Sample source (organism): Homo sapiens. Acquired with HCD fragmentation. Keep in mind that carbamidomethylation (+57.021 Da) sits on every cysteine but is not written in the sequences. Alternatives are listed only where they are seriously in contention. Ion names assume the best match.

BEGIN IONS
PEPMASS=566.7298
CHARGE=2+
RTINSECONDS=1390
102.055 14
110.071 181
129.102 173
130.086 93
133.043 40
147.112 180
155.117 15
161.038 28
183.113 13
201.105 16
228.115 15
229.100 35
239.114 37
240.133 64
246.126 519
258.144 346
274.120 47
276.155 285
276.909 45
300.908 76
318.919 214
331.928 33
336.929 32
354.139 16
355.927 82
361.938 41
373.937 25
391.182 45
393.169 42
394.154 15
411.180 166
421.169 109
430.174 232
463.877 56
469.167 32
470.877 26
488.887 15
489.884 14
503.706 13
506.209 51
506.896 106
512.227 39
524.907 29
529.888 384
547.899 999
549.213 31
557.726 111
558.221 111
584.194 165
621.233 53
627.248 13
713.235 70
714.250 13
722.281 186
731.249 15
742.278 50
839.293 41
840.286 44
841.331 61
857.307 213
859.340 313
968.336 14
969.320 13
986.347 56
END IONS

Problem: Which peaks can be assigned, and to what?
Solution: 102.055 (E immonium), 110.071 (H immonium), 129.102 (y1-H2O), 130.086 (y1-NH3), 133.043 (a1), 147.112 (y1), 239.114 (internal HT), 246.126 (a2), 258.144 (y2-H2O), 274.120 (b2), 276.155 (y2), 354.139 (internal HTD), 391.182 (y3), 393.169 (b3-H2O), 411.180 (b3), 421.169 (y7-H2O++), 430.174 (y7++), 469.167 (internal HTDD), 506.209 (y4), 512.227 (b4), 557.726 (precursor-H2O++), 558.221 (precursor-NH3++), 621.233 (y5), 627.248 (b5), 722.281 (y6), 742.278 (b6), 839.293 (b7-H2O), 841.331 (y7-H2O), 857.307 (b7), 859.340 (y7), 968.336 (b8-H2O), 986.347 (b8)

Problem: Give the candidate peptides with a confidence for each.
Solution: CIHTDDDEK, 99%

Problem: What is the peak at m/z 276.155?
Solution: Identity of m/z 276.155: y2 - the last 2 residues (EK), charge 1+.

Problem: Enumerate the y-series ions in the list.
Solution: y1, y2, y3, y4, y5, y6 and y7.

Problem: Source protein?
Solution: Sulfide:quinone oxidoreductase, mitochondrial (SQOR, Q9Y6N5), residues 127 to 135.